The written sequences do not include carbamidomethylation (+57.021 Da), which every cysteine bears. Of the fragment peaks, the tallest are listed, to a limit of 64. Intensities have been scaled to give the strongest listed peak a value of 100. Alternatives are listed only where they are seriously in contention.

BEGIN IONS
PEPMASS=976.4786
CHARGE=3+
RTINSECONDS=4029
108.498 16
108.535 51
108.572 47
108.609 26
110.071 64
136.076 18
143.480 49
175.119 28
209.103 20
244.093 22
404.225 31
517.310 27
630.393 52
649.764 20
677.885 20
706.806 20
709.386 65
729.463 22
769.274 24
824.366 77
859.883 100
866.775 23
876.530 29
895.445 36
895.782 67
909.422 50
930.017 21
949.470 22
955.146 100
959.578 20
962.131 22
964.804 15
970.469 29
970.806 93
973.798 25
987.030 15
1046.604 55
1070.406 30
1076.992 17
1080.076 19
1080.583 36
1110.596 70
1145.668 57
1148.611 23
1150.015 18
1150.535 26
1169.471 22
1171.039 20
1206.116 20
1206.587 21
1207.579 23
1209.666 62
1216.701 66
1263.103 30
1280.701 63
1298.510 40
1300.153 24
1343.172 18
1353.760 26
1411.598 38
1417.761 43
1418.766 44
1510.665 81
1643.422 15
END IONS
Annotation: {"175.119": "y1", "404.225": "y3", "517.310": "y4", "630.393": "y5", "729.463": "y6", "876.530": "y7", "1110.596": "y9", "1209.666": "y10", "1280.701": "y11", "1417.761": "y12", "709.386": "y12++", "987.030": "y17++", "1080.076": "y19++", "1148.611": "y20++", "1206.116": "y21++", "895.445": "y24+++", "244.093": "b2", "769.274": "b7", "1070.406": "b10", "1169.471": "b11", "1298.510": "b12", "649.764": "b12++", "1411.598": "b13", "1510.665": "b14", "824.366": "b15++", "859.883": "b16++", "909.422": "b17++", "1046.604": "y9-CH4SO", "1145.668": "y10-CH4SO", "1216.701": "y11-CH4SO", "1353.760": "y12-CH4SO", "955.146": "prec-CH4SO+++", "970.469": "prec-H2O+++", "970.806": "prec-NH3+++", "209.103": "HA internal", "110.071": "H immonium", "895.782": "y24+++ isotope", "1080.583": "y19++ isotope", "1418.766": "y12 isotope"}
Ranked matches:
1. NESGEDHSVDVELVHAVSM(ox)FVILTQR (very strong, 99%)
PTMs: oxidation on M19 | Formula: C125H199N35O44S | Precursor mass error: +0.3 ppm | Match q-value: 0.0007 | Organism: Caenorhabditis elegans | Order not shown by the fragments: N1-E2, S3-E5, S8-V9, S18-M19, T24-Q25

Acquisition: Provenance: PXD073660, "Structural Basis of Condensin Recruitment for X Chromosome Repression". Species: Caenorhabditis elegans. Recorded for this sample: treatment: BS3 cross-linking; dose: 0.5 mM BS3; extract: in-gel trypsin digest of cross-linked bands. The digesting enzyme was trypsin. The instrument was Orbitrap Ascend.